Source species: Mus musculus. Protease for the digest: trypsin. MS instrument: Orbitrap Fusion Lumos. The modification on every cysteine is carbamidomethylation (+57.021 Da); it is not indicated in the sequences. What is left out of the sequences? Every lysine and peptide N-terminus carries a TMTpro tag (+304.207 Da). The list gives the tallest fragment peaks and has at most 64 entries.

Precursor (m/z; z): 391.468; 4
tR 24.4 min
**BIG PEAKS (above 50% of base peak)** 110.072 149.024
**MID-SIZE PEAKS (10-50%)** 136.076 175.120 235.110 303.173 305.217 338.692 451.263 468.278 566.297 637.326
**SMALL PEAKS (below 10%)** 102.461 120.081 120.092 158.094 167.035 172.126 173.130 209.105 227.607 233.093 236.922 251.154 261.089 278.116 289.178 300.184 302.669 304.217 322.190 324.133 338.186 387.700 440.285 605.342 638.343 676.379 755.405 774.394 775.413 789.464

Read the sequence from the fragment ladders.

The neutral mass calculated from the precursor m/z 391.468 and charge 4+ is 1561.843 Da.

With water plus a proton (19.018) as the starting point, the y ladder from the C-terminus reads:
y1 175.120: +156.102 = R
y2 338.186: +163.066 = Y
y3 451.263: +113.077 = L/I
y4 566.297: +115.034 = D
y5 637.326: +71.029 = A
y6 774.394: +137.068 = H
Gap between the last y ion and the whole peptide (MH+): 788.46 = an open gap

b series from the N-terminal end, starting value H+ (1.007):
b1 468.278: +467.271 = Y with the terminal +304.21
b2 605.342: +137.064 = H
b3 676.379: +71.037 = A
b4 789.464: +113.085 = L/I

We match the spectrum to YHAIHADIYR, calculated mass 1561.833 Da. The steps do not tell L from I, so the letters chosen there are not shown by the ladders.

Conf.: firm
Matched peaks:
mz,ion
110.072,imm H
136.076,imm Y
158.094,y(1)-NH3
175.120,y(1)
209.105,internal HA
251.154,internal IH
303.173,b(2)++
305.217,intact tag
322.190,internal HAI
324.133,internal HAD
338.186,y(2)
338.692,b(3)++
387.700,y(6)++
440.285,a(1)
451.263,y(3)
468.278,b(1)
566.297,y(4)
605.342,b(2)
637.326,y(5)
676.379,b(3)
774.394,y(6)
789.464,b(4)